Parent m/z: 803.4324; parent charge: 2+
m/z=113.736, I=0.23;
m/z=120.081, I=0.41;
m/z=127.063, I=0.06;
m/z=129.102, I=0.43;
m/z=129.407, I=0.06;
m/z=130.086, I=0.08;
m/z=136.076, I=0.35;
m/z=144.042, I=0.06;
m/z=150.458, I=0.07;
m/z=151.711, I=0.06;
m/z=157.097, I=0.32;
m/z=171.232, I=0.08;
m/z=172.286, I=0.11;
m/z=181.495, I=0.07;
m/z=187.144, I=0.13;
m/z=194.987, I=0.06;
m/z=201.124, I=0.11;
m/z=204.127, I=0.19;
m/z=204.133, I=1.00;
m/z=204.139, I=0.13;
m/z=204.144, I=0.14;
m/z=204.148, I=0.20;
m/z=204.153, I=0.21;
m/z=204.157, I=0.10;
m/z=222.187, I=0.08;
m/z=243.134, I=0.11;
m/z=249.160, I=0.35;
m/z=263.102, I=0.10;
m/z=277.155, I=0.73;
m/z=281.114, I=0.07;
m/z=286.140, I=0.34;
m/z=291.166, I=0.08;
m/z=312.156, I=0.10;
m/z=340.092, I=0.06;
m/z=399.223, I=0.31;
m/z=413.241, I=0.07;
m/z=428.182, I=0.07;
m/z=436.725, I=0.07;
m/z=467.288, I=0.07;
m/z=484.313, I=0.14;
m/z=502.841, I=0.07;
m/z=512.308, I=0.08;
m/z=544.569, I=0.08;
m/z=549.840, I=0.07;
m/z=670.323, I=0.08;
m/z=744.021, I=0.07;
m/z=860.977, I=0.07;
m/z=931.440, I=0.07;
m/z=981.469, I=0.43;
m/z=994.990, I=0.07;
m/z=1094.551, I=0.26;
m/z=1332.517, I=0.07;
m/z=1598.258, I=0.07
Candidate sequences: {"GVELILPVDFVCSSK": "90%"}
Elemental formula: C73H120N16O22S
Precursor mass error: +1.2 ppm
Bonds covered: 6 of 14
Order not shown by the fragments: G1-V2, P7-D9, F10-K15
Peaks accounted for: 670.323 (y6), 981.469 (y9), 1094.551 (y10), 157.097 (b2), 286.140 (b3), 399.223 (b4), 512.308 (b5), 130.086 (y1-NH3), 129.102 (a2), 484.313 (a5), 312.156 (internal PVD), 120.081 (Imm-F)

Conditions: The digestion used trypsin. Measurements were performed with Q Exactive as the instrument.